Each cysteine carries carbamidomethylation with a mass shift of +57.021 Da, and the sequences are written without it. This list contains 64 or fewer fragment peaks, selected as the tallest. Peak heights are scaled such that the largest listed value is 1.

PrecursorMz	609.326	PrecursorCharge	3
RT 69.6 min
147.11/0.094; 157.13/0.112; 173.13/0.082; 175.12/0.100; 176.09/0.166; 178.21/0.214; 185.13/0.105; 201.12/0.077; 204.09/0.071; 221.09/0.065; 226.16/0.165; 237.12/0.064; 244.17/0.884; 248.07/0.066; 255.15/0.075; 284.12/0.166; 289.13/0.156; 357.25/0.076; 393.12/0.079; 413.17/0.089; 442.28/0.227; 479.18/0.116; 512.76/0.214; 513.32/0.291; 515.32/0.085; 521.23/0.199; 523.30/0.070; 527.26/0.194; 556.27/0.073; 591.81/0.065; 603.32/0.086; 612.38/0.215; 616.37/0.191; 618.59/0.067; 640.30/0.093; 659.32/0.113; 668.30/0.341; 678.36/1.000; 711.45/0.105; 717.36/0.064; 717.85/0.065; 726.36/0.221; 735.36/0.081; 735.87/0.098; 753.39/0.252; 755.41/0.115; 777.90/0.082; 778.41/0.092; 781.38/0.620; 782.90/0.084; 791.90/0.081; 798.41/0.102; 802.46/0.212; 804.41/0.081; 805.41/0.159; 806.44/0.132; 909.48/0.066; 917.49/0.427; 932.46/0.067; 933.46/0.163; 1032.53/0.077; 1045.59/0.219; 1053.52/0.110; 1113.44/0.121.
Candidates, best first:
1. RFGCFLKDSVTGTLPK, 0.99
Modified residues: only the fixed ones
Elemental formula: C82H132N22O23S
Monoisotopic mass: 1824.9556 Da
Share of listed intensity explained: 49%
Bonds covered: 11 of 15
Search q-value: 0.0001
Observed mass: 1824.956 Da
Peaks accounted for: y2 at 244.17 | b6 at 781.38 | y9 at 917.49 | b5 at 668.30 | y14-NH3++ at 753.39 | b13-H2O++ at 726.36 | y10 at 1045.59 | b8++ at 512.76 | y8 at 802.46 | b4 at 521.23 | y6 at 616.37 | y2-H2O at 226.16 | b13++ isotope at 735.87 | y1 at 147.11 | a5 at 640.30 | prec-H2O+++ at 603.32 | y5 at 515.32 | b14-H2O++ at 782.90 | internal-VT-CO at 173.13 | b14++ at 791.90 | b13++ at 735.36 | internal-VT at 201.12 | y3 at 357.25 | b9++ at 556.27 | y10++ at 523.30 | b7 at 909.48

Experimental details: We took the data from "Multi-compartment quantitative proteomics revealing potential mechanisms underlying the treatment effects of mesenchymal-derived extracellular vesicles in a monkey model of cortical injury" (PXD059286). Origin (species): Macaca mulatta. Sample details: material: depleted plasma; health: cortical injury of primary motor cortex; time: 14 days after injury (before second infusion). Protease for the digest: trypsin. The measurements used Orbitrap Fusion Lumos as the mass spectrometer and HCD for fragmentation.